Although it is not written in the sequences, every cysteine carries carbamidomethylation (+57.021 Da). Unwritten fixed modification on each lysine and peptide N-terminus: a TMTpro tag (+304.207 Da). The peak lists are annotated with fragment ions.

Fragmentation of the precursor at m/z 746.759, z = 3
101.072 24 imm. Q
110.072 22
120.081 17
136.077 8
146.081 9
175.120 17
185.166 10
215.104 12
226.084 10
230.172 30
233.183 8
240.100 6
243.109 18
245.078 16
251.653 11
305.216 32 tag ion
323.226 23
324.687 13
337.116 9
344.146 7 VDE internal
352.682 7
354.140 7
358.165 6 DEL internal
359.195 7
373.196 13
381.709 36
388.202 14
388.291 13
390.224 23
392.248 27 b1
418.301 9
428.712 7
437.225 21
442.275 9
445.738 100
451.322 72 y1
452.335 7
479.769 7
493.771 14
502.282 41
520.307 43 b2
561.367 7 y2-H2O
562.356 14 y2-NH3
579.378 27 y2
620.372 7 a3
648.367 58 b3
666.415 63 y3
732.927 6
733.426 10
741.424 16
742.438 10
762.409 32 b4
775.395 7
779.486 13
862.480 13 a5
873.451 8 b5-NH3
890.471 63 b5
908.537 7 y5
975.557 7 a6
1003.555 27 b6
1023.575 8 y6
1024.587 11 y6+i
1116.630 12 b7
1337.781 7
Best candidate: SQQNQLLVDELSQK
Confidence in the match: 0.99
Runners-up: none
Modifications: only the fixed ones | Formula: C84[13C]14H166N22[15N]4O32 | Bonds covered: 12 of 13 | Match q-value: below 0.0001 | Species: Mus musculus

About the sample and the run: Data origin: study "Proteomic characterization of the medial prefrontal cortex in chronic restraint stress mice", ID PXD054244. The sample is from Mus musculus. Conditions of this sample: material: medial prefrontal cortex. The proteins had been digested by trypsin. MS instrument: Orbitrap Fusion Lumos.